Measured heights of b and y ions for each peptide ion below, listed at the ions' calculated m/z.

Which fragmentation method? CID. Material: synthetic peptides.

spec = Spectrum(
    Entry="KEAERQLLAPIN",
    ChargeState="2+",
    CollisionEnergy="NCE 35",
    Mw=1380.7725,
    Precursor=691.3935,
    ms2=[
    (246.14,1,"y2"),
    (258.14,1,"b2"),
    (329.18,1,"b3"),
    (343.20,32,"y3"),
    (414.23,17,"y4"),
    (428.24,1,"b7^2"),
    (458.22,1,"b4"),
    (462.78,1,"y8^2"),
    (484.78,3,"b8^2"),
    (520.30,13,"b9^2"),
    (527.31,3,"y9^2"),
    (527.32,3,"y5"),
    (568.82,24,"b10^2"),
    (614.33,4,"b5"),
    (625.37,77,"b11^2"),
    (627.35,4,"y11^2"),
    (640.40,3,"y6"),
    (742.38,2,"b6"),
    (768.46,1,"y7"),
    (855.47,10,"b7"),
    (924.56,3,"y8"),
    (968.55,35,"b8"),
    (1039.59,100,"b9"),
    (1053.61,1,"y9"),
    (1124.64,4,"y10"),
    (1136.64,1,"b10"),
    (1249.73,1,"b11"),
    (1253.68,4,"y11")
]
)

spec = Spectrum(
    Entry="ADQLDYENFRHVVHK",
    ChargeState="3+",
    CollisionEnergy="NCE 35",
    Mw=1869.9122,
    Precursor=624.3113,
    ms2=[
    (187.07,1,"b2"),
    (284.17,2,"y2"),
    (310.19,2,"y5^2"),
    (315.13,16,"b3"),
    (383.24,5,"y3"),
    (388.24,1,"y6^2"),
    (428.21,8,"b4"),
    (461.77,2,"y7^2"),
    (518.79,5,"y8^2"),
    (543.24,8,"b5"),
    (583.31,10,"y9^2"),
    (619.37,4,"y5"),
    (664.85,31,"y10^2"),
    (695.31,2,"b11^2"),
    (706.30,3,"b6"),
    (722.36,100,"y11^2"),
    (744.85,1,"b12^2"),
    (775.47,2,"y6"),
    (778.90,85,"y12^2"),
    (835.35,9,"b7"),
    (842.93,40,"y13^2"),
    (862.91,22,"b14^2"),
    (900.44,6,"y14^2"),
    (922.54,1,"y7"),
    (949.39,2,"b8"),
    (1036.58,1,"y8")
]
)

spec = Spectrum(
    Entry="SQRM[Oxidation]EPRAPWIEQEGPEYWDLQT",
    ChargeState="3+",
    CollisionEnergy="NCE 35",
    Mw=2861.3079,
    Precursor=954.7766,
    ms2=[
    (361.21,3,"y3"),
    (372.20,1,"b3"),
    (373.17,1,"b6^2"),
    (451.22,5,"b7^2"),
    (476.24,3,"y4"),
    (486.74,5,"b8^2"),
    (519.23,4,"b4"),
    (535.26,2,"b9^2"),
    (628.30,20,"b10^2"),
    (648.28,13,"b5"),
    (662.31,11,"y5"),
    (684.85,28,"b11^2"),
    (745.33,4,"b6"),
    (749.37,45,"b12^2"),
    (813.40,37,"b13^2"),
    (825.38,18,"y6"),
    (877.92,75,"b14^2"),
    (901.43,2,"b7"),
    (906.43,69,"b15^2"),
    (972.47,4,"b8"),
    (1019.48,58,"b17^2"),
    (1051.47,13,"y8"),
    (1059.50,5,"y17^2"),
    (1069.52,5,"b9"),
    (1101.01,92,"b18^2"),
    (1108.03,4,"y18^2"),
    (1108.49,26,"y9"),
    (1172.55,4,"y19^2"),
    (1194.05,100,"b19^2"),
    (1237.54,9,"y10"),
    (1251.56,99,"b20^2"),
    (1255.60,2,"b10"),
    (1308.10,84,"b21^2"),
    (1324.12,5,"y21^2"),
    (1365.60,8,"y11"),
    (1372.13,5,"b22^2"),
    (1494.64,9,"y12"),
    (1497.73,1,"b12"),
    (1607.72,3,"y13"),
    (1625.79,1,"b13"),
    (1754.83,1,"b14"),
    (1793.80,1,"y14"),
    (1811.85,1,"b15"),
    (1890.85,1,"y15")
]
)

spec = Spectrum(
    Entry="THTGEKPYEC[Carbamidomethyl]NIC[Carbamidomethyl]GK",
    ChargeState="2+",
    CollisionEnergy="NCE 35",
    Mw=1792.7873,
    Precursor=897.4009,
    ms2=[
    (340.16,7,"b3"),
    (364.16,15,"y3"),
    (376.19,1,"b7^2"),
    (397.18,2,"b4"),
    (440.69,1,"y7^2"),
    (477.25,4,"y4"),
    (522.22,1,"y8^2"),
    (522.24,1,"b9^2"),
    (526.23,20,"b5"),
    (570.74,2,"y9^2"),
    (591.29,4,"y5"),
    (602.26,2,"b10^2"),
    (634.79,3,"y10^2"),
    (654.32,24,"b6"),
    (659.28,3,"b11^2"),
    (699.31,1,"y11^2"),
    (715.82,8,"b12^2"),
    (727.82,1,"y12^2"),
    (751.32,22,"y6"),
    (751.37,22,"b7"),
    (778.35,57,"y13^2"),
    (795.84,10,"b13^2"),
    (824.35,9,"b14^2"),
    (846.88,12,"y14^2"),
    (880.37,28,"y7"),
    (914.44,4,"b8"),
    (1043.43,16,"y8"),
    (1043.48,16,"b9"),
    (1140.48,100,"y9"),
    (1203.51,4,"b10"),
    (1268.58,21,"y10"),
    (1317.55,5,"b11"),
    (1397.62,3,"y11"),
    (1430.64,17,"b12"),
    (1454.64,17,"y12"),
    (1555.69,13,"y13"),
    (1590.67,3,"b13"),
    (1647.69,1,"b14")
]
)

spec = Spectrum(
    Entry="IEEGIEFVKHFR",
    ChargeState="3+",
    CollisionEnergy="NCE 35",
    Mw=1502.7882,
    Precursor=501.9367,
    ms2=[
    (175.12,1,"y1"),
    (230.13,1,"y3^2"),
    (243.13,11,"b2"),
    (294.17,1,"y4^2"),
    (322.19,1,"y2"),
    (372.18,1,"b3"),
    (417.24,2,"y6^2"),
    (429.20,1,"b4"),
    (459.25,1,"y3"),
    (481.76,2,"y7^2"),
    (523.28,1,"b9^2"),
    (538.31,1,"y8^2"),
    (542.28,1,"b5"),
    (566.82,8,"y9^2"),
    (587.34,1,"y4"),
    (631.34,100,"y10^2"),
    (665.35,1,"b11^2"),
    (671.32,1,"b6"),
    (686.41,1,"y5"),
    (695.86,32,"y11^2"),
    (818.39,1,"b7"),
    (833.48,1,"y6"),
    (917.46,1,"b8"),
    (962.52,1,"y7"),
    (1045.56,1,"b9"),
    (1132.63,1,"y9")
]
)

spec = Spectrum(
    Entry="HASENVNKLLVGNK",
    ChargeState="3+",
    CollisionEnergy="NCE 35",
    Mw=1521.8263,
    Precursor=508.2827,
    ms2=[
    (147.11,1,"y1"),
    (148.57,1,"b3^2"),
    (159.59,1,"y3^2"),
    (209.10,2,"b2"),
    (209.13,2,"y4^2"),
    (213.09,1,"b4^2"),
    (261.16,1,"y2"),
    (270.11,1,"b5^2"),
    (296.14,1,"b3"),
    (318.18,2,"y3"),
    (319.65,1,"b6^2"),
    (322.21,1,"y6^2"),
    (376.67,1,"b7^2"),
    (386.26,1,"y7^2"),
    (417.25,4,"y4"),
    (425.18,1,"b4"),
    (443.28,1,"y8^2"),
    (492.81,2,"y9^2"),
    (497.26,4,"b9^2"),
    (530.33,5,"y5"),
    (539.22,3,"b5"),
    (549.84,2,"y10^2"),
    (553.80,1,"b10^2"),
    (603.34,1,"b11^2"),
    (614.36,1,"y11^2"),
    (631.85,2,"b12^2"),
    (638.29,4,"b6"),
    (643.41,6,"y6"),
    (657.87,100,"y12^2"),
    (688.87,1,"b13^2"),
    (693.39,6,"y13^2"),
    (752.33,2,"b7"),
    (771.51,2,"y7"),
    (880.43,1,"b8"),
    (885.55,1,"y8"),
    (984.62,1,"y9"),
    (993.51,1,"b9"),
    (1098.66,1,"y10"),
    (1106.60,1,"b10")
]
)

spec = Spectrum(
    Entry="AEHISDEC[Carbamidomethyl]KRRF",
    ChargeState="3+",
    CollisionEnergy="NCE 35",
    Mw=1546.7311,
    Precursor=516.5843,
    ms2=[
    (166.09,1,"y1"),
    (201.09,4,"b2"),
    (226.12,1,"b4^2"),
    (322.19,1,"y2"),
    (338.15,24,"b3"),
    (383.71,12,"y5^2"),
    (391.67,2,"b7^2"),
    (448.23,62,"y6^2"),
    (478.29,5,"y3"),
    (505.75,13,"y7^2"),
    (535.73,1,"b9^2"),
    (538.26,2,"b5"),
    (549.26,86,"y8^2"),
    (605.80,100,"y9^2"),
    (606.38,100,"y4"),
    (613.78,2,"b10^2"),
    (653.29,16,"b6"),
    (674.33,51,"y10^2"),
    (691.83,1,"b11^2"),
    (766.41,1,"y5"),
    (782.33,3,"b7"),
    (895.46,2,"y6"),
    (942.36,1,"b8")
]
)